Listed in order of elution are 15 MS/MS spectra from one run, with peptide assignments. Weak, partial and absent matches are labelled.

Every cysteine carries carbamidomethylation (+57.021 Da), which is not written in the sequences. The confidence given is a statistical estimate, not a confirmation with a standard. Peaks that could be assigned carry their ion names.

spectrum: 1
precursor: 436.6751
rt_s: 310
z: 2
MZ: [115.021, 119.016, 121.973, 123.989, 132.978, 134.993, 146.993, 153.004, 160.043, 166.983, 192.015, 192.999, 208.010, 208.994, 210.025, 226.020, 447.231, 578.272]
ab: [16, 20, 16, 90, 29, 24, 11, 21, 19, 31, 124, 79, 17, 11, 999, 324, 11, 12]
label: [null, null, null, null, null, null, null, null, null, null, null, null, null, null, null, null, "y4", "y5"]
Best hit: M(ox)M(ox)MQSGR, 80%; else M(ox)MM(ox)QSGR, 5%
Positional isomers that this scan does not fully resolve.

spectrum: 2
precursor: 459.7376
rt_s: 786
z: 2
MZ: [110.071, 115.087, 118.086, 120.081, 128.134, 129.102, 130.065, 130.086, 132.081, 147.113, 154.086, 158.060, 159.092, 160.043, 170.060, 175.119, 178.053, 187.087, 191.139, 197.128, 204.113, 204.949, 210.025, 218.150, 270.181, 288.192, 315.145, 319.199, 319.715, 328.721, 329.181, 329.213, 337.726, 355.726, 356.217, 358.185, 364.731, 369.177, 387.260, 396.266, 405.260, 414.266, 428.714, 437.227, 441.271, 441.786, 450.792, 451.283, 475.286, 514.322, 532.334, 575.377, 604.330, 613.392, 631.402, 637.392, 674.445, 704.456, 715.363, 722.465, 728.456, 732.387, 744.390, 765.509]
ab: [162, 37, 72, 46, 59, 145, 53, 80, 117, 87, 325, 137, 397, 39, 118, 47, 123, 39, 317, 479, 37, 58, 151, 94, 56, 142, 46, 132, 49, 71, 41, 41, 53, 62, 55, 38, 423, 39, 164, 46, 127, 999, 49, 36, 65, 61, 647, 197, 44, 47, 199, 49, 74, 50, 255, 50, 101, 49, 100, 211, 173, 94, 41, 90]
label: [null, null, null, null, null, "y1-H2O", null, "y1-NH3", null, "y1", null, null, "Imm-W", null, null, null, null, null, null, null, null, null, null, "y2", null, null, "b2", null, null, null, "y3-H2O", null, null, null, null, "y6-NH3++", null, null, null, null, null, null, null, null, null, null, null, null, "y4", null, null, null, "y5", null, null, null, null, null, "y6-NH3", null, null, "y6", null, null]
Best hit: WQEKEAK, 90%

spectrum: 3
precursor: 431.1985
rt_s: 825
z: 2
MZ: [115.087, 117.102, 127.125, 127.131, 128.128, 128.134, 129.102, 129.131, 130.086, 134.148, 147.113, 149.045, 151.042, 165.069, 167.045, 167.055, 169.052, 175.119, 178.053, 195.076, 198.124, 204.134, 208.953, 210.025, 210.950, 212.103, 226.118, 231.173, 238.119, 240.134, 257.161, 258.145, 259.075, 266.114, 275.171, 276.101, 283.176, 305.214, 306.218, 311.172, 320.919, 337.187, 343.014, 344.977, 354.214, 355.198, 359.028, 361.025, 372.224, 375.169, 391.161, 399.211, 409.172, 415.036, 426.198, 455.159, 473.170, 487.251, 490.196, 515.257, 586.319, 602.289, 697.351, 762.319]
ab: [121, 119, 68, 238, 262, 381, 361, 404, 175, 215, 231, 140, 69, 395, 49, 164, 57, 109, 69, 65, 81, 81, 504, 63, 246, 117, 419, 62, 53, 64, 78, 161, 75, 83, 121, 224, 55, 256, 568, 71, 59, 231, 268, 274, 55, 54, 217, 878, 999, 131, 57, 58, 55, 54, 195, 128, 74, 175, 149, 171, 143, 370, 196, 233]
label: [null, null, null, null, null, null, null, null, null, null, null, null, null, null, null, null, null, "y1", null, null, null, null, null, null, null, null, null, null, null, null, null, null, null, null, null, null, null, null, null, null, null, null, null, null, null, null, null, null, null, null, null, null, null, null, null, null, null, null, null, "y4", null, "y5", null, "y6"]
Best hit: VCSPNER, 90%
Likely interfering peptide: M(ox)QVDPQK, charge 2, m/z 431.21; its peaks: 147.113 is y1, 275.171 is y2, 276.101 is b2, 372.224 is y3, 375.169 is b3, 487.251 is y4, 490.196 is b4, 586.319 is y5

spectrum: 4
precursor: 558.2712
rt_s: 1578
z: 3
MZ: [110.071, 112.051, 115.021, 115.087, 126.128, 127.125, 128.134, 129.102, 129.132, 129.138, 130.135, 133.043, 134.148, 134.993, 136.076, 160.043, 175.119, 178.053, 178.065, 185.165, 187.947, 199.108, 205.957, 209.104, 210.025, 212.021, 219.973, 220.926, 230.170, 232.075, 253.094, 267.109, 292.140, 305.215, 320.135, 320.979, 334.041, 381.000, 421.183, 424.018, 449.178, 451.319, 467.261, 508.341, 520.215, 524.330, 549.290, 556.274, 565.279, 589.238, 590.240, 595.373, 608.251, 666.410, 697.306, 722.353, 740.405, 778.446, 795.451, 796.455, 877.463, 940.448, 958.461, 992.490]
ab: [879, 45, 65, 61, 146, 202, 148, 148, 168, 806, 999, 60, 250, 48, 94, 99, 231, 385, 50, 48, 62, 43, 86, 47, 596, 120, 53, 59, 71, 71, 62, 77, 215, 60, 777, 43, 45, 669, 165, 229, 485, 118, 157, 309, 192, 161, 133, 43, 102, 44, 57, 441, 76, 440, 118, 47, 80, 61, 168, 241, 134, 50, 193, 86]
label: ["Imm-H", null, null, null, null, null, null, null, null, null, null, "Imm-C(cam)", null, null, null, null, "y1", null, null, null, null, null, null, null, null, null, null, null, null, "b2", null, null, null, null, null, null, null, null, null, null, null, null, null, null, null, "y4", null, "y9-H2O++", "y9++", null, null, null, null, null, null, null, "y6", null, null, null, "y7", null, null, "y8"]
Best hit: ACQIAHDHTDHVIR, 90%

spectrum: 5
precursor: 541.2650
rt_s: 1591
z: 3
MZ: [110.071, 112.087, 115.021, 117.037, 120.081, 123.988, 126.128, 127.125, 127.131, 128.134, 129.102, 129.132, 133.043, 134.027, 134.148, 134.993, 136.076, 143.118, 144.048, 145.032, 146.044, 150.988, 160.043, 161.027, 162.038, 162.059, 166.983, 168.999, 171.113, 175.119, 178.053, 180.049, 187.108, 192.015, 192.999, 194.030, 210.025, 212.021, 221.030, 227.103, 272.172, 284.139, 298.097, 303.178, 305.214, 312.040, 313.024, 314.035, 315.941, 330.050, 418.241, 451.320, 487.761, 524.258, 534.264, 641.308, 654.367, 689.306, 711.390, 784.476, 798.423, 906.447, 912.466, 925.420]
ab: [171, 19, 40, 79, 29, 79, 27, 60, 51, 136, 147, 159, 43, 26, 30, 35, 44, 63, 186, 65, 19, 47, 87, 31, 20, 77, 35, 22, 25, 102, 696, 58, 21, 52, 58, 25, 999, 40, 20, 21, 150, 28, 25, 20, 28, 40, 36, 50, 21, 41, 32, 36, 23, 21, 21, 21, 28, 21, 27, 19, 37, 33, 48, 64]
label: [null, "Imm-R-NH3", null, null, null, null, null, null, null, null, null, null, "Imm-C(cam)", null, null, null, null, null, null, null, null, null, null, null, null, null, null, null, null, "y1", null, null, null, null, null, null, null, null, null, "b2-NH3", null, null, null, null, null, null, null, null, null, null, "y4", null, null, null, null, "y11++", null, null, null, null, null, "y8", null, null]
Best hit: KDPSCKTCNISVGR, 90%

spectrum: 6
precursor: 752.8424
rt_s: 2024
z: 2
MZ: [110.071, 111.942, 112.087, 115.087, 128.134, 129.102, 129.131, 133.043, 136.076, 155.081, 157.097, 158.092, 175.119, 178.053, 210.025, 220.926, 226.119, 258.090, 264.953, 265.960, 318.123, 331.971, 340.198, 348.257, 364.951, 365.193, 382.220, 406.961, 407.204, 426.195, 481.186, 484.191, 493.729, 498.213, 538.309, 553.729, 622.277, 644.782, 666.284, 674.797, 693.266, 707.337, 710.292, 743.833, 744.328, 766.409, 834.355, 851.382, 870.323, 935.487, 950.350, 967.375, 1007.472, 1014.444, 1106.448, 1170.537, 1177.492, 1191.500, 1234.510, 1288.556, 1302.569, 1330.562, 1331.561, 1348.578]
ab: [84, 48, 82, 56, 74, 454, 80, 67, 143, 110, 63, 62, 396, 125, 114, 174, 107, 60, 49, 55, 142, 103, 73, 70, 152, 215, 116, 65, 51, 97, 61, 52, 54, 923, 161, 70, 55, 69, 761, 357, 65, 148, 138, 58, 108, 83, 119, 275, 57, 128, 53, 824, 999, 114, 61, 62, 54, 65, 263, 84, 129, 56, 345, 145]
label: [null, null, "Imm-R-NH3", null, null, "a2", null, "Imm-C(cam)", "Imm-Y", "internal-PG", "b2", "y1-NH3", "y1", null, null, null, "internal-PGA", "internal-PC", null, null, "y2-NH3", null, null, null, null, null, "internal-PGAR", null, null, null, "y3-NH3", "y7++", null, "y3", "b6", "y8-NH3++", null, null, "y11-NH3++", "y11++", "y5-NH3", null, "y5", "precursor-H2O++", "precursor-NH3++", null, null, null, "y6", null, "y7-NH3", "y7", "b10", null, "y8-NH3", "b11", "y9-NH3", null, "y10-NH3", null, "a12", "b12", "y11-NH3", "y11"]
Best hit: GVPGARPCPDYCR, 99%

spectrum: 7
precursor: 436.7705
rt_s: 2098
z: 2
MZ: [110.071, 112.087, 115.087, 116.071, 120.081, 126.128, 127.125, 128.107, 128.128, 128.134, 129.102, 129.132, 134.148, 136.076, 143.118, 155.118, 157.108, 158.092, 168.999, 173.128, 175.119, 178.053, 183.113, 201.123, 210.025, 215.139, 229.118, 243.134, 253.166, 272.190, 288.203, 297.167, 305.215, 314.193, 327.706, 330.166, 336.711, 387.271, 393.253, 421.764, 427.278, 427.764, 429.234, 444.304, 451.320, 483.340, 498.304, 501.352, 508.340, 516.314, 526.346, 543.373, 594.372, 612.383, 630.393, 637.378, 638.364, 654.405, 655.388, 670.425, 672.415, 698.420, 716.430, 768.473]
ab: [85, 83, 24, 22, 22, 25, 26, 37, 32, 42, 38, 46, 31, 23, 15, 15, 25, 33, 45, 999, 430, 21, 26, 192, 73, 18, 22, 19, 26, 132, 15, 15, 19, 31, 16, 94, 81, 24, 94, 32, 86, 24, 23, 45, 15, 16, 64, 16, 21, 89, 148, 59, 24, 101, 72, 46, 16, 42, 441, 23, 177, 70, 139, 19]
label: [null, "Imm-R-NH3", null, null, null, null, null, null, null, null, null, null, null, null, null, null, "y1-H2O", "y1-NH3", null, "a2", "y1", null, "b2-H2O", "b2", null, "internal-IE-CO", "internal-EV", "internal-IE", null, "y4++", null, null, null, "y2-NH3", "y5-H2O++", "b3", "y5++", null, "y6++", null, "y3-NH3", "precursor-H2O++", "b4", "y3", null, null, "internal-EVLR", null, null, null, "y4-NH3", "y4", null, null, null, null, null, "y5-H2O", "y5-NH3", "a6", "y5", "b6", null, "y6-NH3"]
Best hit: SIEVLRR, 90%; else SLEVLRR, 5%
Leucine and isoleucine cannot be told apart here.

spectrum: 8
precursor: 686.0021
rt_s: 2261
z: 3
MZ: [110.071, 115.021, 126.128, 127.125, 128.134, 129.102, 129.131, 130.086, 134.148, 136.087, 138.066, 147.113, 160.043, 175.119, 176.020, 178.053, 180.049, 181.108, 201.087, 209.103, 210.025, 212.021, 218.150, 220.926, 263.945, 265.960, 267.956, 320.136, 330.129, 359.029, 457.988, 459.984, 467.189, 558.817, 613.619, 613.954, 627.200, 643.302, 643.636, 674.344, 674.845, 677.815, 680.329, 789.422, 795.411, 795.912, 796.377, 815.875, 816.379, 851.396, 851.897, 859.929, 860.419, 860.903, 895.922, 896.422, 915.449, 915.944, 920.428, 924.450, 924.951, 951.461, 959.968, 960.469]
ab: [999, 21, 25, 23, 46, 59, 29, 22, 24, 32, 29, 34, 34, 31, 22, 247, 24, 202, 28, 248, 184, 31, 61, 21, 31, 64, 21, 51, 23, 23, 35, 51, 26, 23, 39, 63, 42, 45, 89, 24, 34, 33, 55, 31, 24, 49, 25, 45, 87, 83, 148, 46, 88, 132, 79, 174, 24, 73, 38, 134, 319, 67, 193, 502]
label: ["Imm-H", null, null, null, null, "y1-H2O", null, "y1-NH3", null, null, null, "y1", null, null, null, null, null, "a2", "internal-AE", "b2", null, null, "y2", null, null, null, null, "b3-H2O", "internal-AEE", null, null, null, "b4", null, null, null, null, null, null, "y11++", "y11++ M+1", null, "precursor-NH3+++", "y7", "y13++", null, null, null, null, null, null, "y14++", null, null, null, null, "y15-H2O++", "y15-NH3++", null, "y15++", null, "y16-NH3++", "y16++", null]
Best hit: HAEELERLCESNRVDAK, 99%

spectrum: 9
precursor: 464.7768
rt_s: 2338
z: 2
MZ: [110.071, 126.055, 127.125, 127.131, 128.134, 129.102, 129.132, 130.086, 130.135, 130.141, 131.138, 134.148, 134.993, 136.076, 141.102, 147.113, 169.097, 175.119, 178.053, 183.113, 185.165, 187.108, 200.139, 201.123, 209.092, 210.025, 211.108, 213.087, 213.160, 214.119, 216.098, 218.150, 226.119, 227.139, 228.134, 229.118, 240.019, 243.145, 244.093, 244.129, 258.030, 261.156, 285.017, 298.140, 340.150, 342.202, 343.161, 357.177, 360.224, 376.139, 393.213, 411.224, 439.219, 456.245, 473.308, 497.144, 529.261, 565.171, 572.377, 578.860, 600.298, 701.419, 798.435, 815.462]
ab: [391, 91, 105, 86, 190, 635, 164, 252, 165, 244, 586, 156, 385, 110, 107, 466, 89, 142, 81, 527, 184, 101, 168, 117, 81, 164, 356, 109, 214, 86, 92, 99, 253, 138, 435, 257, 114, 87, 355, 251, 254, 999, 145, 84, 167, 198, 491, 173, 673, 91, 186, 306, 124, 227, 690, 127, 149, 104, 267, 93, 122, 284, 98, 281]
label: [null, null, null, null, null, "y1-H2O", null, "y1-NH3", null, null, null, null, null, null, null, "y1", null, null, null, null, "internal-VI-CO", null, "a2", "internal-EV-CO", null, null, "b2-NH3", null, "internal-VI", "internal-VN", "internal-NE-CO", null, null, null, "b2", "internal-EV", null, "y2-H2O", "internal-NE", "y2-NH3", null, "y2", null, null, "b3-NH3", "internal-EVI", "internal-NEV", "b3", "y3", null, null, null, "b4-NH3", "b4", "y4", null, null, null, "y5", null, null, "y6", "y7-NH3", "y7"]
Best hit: LNEVIVNK, 90%

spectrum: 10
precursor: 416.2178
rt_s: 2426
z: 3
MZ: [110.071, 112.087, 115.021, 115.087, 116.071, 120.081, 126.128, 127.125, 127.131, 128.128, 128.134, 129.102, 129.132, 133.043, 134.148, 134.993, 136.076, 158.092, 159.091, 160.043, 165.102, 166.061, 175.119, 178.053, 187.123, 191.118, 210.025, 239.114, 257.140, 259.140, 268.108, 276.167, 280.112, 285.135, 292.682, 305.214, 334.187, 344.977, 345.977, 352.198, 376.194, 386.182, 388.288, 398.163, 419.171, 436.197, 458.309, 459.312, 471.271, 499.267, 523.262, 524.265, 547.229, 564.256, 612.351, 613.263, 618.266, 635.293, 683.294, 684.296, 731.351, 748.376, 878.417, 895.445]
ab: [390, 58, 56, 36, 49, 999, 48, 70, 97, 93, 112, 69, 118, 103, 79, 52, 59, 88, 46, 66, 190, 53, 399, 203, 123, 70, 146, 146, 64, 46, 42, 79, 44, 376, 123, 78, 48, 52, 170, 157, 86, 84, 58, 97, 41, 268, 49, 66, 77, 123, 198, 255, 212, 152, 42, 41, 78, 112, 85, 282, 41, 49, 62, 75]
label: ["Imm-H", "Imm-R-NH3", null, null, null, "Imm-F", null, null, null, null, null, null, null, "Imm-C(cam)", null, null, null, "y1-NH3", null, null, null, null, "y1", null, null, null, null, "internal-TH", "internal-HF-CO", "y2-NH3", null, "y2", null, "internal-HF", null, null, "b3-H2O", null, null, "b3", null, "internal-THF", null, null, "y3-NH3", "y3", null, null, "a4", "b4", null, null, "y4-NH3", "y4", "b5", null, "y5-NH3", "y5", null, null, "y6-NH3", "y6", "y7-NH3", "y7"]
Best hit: LTHFLAQCTR, 99%

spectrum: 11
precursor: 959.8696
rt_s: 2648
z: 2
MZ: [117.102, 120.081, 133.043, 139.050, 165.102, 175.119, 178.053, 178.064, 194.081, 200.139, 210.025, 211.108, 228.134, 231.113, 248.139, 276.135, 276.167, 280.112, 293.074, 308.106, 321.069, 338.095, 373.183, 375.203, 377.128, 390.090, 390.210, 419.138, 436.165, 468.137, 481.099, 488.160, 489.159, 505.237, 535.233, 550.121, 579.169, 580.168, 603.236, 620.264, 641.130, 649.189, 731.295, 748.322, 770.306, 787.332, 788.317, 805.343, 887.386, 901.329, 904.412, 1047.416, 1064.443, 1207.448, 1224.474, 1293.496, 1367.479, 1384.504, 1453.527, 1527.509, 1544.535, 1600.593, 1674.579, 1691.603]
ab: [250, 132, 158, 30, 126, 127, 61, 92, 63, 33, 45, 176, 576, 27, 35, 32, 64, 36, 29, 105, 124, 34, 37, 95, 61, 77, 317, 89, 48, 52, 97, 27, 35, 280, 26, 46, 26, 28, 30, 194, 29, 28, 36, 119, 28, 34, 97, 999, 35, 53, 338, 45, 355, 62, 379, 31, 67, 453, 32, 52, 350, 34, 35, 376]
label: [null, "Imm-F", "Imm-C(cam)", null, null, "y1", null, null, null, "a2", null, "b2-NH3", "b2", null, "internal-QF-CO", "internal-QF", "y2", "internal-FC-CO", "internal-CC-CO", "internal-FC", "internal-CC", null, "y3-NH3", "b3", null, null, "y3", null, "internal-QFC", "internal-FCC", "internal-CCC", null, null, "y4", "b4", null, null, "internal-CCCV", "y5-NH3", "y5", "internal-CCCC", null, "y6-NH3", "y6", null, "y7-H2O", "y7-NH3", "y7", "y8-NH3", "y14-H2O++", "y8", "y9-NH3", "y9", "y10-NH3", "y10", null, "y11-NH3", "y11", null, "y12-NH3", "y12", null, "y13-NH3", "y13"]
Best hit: VQFCCCCVGQDDNTR, 99%

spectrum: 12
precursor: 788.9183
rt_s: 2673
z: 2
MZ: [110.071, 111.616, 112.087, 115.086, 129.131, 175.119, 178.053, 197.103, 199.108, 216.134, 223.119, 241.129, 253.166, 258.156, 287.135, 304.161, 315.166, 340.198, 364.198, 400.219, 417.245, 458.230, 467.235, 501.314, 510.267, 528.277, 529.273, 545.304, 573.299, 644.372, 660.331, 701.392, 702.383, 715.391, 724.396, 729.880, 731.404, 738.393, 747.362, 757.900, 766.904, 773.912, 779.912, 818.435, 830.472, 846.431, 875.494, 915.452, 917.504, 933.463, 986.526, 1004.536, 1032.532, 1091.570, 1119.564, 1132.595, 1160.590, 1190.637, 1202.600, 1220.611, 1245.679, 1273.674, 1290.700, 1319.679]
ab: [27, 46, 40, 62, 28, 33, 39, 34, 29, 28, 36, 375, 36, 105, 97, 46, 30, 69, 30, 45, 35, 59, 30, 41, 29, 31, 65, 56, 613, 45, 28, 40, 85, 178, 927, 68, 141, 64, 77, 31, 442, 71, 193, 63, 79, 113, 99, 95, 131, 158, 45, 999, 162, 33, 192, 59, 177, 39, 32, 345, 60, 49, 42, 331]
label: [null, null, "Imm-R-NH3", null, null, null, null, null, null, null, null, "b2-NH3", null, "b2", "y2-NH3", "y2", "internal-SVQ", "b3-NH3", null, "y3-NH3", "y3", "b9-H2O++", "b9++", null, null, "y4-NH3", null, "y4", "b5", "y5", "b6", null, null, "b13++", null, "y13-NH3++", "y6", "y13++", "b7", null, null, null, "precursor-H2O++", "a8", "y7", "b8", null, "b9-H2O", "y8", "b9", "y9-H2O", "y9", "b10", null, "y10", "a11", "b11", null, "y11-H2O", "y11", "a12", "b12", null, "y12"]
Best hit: TRVTDSSVSVQLRE, 99%

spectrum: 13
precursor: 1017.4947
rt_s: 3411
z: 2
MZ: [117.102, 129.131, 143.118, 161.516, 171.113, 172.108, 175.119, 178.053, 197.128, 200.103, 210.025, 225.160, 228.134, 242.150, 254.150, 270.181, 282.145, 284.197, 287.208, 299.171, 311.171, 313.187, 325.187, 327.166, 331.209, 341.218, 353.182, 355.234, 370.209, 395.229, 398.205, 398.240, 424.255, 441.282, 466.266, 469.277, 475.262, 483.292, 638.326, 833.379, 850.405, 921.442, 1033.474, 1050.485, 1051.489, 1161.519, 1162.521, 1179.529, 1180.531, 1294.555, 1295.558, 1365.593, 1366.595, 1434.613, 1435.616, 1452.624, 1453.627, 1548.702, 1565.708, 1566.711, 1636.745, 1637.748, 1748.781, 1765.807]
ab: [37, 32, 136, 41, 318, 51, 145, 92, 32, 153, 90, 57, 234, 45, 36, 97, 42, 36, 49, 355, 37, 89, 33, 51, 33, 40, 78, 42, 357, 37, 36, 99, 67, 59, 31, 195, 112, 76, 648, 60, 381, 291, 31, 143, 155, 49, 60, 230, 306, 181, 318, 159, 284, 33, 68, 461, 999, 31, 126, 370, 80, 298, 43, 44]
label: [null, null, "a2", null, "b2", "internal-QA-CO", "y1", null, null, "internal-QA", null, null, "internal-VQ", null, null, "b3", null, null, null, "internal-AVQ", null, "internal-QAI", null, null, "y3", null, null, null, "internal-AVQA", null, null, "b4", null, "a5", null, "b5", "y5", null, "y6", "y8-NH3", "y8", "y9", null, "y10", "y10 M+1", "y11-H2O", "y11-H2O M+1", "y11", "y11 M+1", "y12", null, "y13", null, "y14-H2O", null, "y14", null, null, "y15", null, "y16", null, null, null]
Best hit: VAVQAISADEEAPDYGSGVR, 99%

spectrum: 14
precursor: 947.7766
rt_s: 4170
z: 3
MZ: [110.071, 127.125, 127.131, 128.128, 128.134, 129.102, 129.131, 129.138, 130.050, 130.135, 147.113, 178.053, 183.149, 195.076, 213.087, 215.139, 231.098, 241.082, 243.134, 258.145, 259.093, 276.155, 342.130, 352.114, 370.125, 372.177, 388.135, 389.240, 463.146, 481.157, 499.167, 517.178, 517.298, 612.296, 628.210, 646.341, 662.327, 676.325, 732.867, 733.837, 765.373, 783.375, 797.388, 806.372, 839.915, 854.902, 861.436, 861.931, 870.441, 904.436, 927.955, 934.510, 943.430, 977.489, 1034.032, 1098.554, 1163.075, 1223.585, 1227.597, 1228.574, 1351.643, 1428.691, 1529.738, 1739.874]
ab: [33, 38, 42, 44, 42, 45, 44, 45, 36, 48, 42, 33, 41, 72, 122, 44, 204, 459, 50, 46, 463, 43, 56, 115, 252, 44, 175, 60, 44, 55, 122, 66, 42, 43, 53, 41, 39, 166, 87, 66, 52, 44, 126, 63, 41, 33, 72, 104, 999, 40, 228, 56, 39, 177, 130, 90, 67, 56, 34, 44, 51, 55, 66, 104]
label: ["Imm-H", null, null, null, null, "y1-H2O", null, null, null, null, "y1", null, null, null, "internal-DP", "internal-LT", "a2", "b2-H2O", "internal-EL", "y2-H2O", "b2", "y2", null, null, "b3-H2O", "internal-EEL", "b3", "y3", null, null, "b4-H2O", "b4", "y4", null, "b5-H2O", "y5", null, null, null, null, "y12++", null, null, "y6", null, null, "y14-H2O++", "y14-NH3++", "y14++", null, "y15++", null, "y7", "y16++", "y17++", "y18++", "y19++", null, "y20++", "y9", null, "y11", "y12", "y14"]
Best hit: EEEEEELVDPLTTVREHCEQLEK, 99%

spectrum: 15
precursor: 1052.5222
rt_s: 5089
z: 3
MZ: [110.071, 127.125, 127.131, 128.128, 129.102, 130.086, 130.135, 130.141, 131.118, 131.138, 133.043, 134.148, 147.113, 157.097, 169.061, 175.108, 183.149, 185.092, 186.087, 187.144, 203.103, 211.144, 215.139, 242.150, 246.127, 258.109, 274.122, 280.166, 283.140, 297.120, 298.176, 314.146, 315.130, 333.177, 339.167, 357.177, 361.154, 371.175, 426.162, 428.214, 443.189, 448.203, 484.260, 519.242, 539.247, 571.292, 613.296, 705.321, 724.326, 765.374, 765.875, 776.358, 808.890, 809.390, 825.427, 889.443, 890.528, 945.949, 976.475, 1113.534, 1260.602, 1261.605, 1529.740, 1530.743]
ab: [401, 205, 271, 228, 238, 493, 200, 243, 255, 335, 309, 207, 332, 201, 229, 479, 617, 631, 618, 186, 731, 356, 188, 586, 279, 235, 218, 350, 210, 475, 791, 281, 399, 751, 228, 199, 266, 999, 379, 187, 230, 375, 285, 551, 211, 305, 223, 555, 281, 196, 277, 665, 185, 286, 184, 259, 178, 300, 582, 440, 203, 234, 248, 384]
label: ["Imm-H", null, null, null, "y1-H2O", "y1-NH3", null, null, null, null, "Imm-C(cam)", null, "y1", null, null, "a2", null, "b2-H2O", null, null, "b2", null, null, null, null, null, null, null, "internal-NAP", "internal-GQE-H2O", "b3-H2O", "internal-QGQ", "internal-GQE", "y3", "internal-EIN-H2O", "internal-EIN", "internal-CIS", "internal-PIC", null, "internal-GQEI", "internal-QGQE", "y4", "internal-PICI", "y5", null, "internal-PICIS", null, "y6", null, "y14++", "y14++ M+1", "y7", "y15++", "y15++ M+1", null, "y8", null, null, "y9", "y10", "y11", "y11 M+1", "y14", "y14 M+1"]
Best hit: TTIQGQEINAPICISPTAFHSIAWADGEK, 90%

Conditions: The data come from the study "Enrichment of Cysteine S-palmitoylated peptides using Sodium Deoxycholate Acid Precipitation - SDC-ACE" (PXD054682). Species listed for the study: Acyrthosiphon pisum and Mus musculus. Conditions of this sample: material: tissue membrane protein fraction (pooled TMT mix of six tissues); tmt channels: kidney, heart, brain, liver, brown adipose tissue, white adipose tissue (2 replicates each), tissue mixture; extract: SDC-ACE enriched de-palmitoylated peptides; method: TMTpro labelling, high pH RP fractionation, Orbitrap Exploris 480, HCD; fraction: high pH fraction 03. Protein cleavage by trypsin. These are HCD spectra.